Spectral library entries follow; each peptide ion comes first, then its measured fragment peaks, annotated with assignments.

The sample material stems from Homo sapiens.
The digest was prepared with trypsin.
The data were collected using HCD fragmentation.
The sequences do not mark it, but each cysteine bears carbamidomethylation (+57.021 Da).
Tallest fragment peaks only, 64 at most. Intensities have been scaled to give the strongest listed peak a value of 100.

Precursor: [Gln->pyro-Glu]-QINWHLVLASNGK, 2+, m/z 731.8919
110.072 / 35 immonium H
120.081 / 7
129.103 / 32 y1-H2O
130.087 / 9 y1-NH3
136.076 / 5
143.118 / 4
147.113 / 18 y1
159.081 / 6
159.092 / 59 immonium W
173.092 / 6
175.120 / 8
177.543 / 3
183.229 / 4
186.124 / 10 y2-H2O
187.108 / 4 y2-NH3
197.129 / 7 a2
199.181 / 8
201.123 / 5
204.135 / 37 y2
213.160 / 4 internal LV
215.140 / 5
225.126 / 4 b2
242.149 / 5
251.151 / 10 internal HL
294.357 / 4
294.951 / 9
301.153 / 8 y3-NH3
318.178 / 22 y3
324.147 / 5 internal WH
339.168 / 30 b3
370.174 / 5
381.585 / 5
388.184 / 10 y4-NH3
405.210 / 57 y4
469.775 / 37 y9++
476.249 / 54 y5
497.252 / 37 a4
525.248 / 11 b4
534.344 / 8
535.277 / 5
562.828 / 7
571.319 / 5 y6-H2O
589.331 / 73 y6
601.010 / 6
634.316 / 47 a5
662.305 / 100 b5
671.368 / 7 y7-NH3
688.399 / 77 y7
714.386 / 10
722.890 / 28 precursor-H2O++
723.385 / 57 precursor-NH3++
747.389 / 7
748.438 / 6
775.390 / 86 b6
801.483 / 87 y8
846.477 / 6
874.458 / 88 b7
921.512 / 7 y9-NH3
938.544 / 76 y9
987.541 / 45 b8
1058.582 / 23 b9
1145.618 / 8 b10
1235.627 / 8
1475.721 / 7
Certainty: very high